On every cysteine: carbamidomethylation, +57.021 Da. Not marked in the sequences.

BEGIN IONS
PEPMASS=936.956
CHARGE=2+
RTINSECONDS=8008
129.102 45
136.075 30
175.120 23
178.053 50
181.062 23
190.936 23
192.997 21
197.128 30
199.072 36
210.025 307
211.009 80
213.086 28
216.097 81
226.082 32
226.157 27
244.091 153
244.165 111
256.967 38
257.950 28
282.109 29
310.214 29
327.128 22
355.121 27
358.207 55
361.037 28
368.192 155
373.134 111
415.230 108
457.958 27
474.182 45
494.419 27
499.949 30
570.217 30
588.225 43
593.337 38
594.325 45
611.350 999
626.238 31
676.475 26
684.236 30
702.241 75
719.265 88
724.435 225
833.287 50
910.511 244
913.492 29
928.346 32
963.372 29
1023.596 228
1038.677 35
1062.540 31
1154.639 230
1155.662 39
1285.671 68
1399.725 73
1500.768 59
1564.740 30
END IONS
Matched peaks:
y1-H2O 129.102
int PV 197.128
a2 216.097
b2-H2O 226.082
y2-H2O 226.157
b2 244.091
y2 244.165
int IPV 310.214
b3-H2O 355.121
y3 358.207
int PVGN 368.192
b3 373.134
y4 415.230
b4 474.182
b5-H2O 570.217
b5 588.225
y6-NH3 594.325
y6 611.350
b6-NH3 702.241
b6 719.265
y7 724.435
b7-NH3 833.287
y8 910.511
y9 1023.596
y10 1154.639
y11 1285.671
y12 1399.725
y13 1500.768
ID: NEETNMMLWIPVGNPK
Assignment confidence: firm
Elemental formula: C82H129N21O25S2
Calculated mass: 1871.8910 Da
Cleavages seen: 12 of 15
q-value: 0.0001
Organism: Trypanosoma cruzi
Stretches of unproven order: N1-E2, P11-V12, P15-K16

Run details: The study covers Leishmania tarentolae and Trypanosoma cruzi cruzi. Peptides were generated by digestion with trypsin. Mass spectrometer used: Q Exactive.